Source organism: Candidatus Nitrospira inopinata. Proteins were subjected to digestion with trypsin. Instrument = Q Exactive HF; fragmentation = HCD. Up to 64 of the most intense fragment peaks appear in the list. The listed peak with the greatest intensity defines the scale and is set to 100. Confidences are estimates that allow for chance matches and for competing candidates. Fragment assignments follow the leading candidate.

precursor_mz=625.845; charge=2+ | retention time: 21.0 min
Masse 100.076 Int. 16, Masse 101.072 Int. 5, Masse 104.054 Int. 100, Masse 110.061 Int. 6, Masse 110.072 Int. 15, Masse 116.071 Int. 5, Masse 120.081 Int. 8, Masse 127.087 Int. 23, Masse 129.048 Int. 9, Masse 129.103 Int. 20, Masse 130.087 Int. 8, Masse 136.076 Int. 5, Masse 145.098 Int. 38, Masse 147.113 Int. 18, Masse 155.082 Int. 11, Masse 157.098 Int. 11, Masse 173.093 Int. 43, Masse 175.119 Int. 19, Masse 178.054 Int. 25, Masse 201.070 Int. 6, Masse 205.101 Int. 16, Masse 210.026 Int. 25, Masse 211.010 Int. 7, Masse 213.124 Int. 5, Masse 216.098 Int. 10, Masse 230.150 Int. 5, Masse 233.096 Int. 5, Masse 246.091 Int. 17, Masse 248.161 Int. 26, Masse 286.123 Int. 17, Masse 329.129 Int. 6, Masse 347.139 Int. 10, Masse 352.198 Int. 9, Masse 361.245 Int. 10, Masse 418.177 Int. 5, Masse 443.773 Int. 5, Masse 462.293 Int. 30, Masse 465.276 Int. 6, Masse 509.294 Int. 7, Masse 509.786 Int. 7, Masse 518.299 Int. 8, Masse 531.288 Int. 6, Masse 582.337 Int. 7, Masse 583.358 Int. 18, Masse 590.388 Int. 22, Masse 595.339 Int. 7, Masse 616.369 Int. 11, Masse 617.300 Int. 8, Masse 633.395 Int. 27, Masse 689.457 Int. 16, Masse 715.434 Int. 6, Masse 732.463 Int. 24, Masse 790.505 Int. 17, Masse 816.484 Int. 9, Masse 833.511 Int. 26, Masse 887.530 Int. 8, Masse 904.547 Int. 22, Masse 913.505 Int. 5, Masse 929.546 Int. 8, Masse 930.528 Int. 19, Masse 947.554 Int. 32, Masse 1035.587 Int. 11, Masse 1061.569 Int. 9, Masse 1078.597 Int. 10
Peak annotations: 147.113 [y1 +K], 248.161 [y2 +T], 361.245 [y3 +I], 462.293 [y4 +T], 633.395 [y5 +K[Carbamyl]], 732.463 [y6 +V], 833.511 [y7 +T], 947.554 [y8 +N], 1078.597 [y9 +M], 173.093 [b2 +AT], 418.177 [b4 +MN], 129.103 [y1-H2O], 130.087 [y1-NH3], 230.150 [y2-H2O], 616.369 [y5-NH3], 715.434 [y6-NH3], 816.484 [y7-NH3], 929.546 [y8-H2O], 930.528 [y8-NH3], 465.276 [y8-H2O++], 1061.569 [y9-NH3], 531.288 [y9-NH3++], 155.082 [b2-H2O], 286.123 [b3-H2O], 145.098 [a2], 205.101 [int(TM-CO)], 216.098 [int(NT)], 233.096 [int(TM)], 246.091 [int(MN)], 329.129 [int(TMN-H2O)], 347.139 [int(TMN)], 104.054 [Imm-M]
Leading candidate: ATMNTVK[Carbamyl]TITK
Assignment confidence: very likely, 90%
Runners-up: n/a
PTMs: carbamylation on K7
Theoretical neutral mass: 1249.6700 Da
Matched intensity: 62%
Bond coverage: 9 of 10
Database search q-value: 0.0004
Stretches of unproven order: A1-T2